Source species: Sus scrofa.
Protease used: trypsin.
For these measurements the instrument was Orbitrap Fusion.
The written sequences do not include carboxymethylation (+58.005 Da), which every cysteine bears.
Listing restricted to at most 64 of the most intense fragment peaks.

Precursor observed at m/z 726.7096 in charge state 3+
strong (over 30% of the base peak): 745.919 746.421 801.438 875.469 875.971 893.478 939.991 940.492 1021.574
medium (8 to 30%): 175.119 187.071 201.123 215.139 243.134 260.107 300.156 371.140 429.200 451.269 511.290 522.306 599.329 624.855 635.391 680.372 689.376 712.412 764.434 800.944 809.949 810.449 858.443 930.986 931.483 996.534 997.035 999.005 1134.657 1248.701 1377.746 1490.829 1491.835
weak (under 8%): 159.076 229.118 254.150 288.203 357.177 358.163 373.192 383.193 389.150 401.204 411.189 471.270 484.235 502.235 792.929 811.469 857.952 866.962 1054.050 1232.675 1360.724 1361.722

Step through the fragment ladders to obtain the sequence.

The precursor ion (m/z 726.7096, charge 3+) has a neutral mass of 2177.107 Da.

y ladder from the C-terminus, baseline water + proton = 19.018:
y1 175.119: +156.101 = R
y2 288.203: +113.084 = L/I
y3 451.269: +163.066 = Y
y4 522.306: +71.037 = A
y5 635.391: +113.085 = L/I
y6 764.434: +129.043 = E
y7 893.478: +129.044 = E
y8 1021.574: +128.096 = K
y9 1134.657: +113.083 = L/I
y10 1248.701: +114.044 = N
y11 1377.746: +129.045 = E
y12 1490.829: +113.083 = L/I
Intact peptide (MH+) less the final y ion: 687.29 = a gap (residues unknown)

b ladder as read from the N-terminus, with a proton (1.007) as the base:
b? 187.071: +186.064 = possibly W, or A + D, or E + G (order not shown)
b? 300.156: +113.085 = L/I
b? 429.200: +129.044 = E

From b 429.200, y 1490.829 and the neutral mass: 259.09 = possibly M + Q (order not shown)

Combined: [gap 186.064]LE[gap 259.09]LENLKEELAYLR. These steps give only the mass of each gap. L is written for L/I.

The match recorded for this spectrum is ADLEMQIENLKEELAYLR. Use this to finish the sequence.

186.064 = AD (calculated 186.064)
259.09 = MQ (calculated 259.099)
The whole peptide comes to 2177.104 Da, against 2177.107 measured.

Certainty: confident, 99%
Fragment matches:
- 159.076: a2
- 175.119: y1
- 187.071: b2
- 201.123: internal DL-CO
- 215.139: internal LE-CO
- 229.118: internal DL
- 243.134: internal LE
- 260.107: internal MQ
- 288.203: y2
- 300.156: b3
- 357.177: internal IEN
- 358.163: internal DLE
- 371.140: internal EMQ-H2O
- 373.192: internal MQI
- 389.150: internal EMQ
- 401.204: a4
- 411.189: b4-H2O
- 429.200: b4
- 451.269: y3
- 502.235: internal LEMQ
- 511.290: y8(2+)
- 522.306: y4
- 624.855: y10(2+)
- 635.391: y5
- 680.372: y11-H2O(2+)
- 689.376: y11(2+)
- 745.919: y12(2+)
- 746.421: y6-H2O
- 764.434: y6
- 800.944: y13-H2O(2+)
- 801.438: y13-NH3(2+)
- 809.949: y13(2+)
- 810.449: y13(2+) iso1
- 866.962: y14-NH3(2+)
- 875.469: y14(2+)
- 875.971: y14(2+) iso1
- 893.478: y7
- 930.986: y15-H2O(2+)
- 931.483: y15-NH3(2+)
- 939.991: y15(2+)
- 940.492: y15(2+) iso1
- 996.534: y16(2+)
- 997.035: y16(2+) iso1
- 1021.574: y8
- 1054.050: y17(2+)
- 1134.657: y9
- 1248.701: y10
- 1360.724: y11-NH3
- 1361.722: y11-NH3 iso1
- 1377.746: y11
- 1490.829: y12
- 1491.835: y12 iso1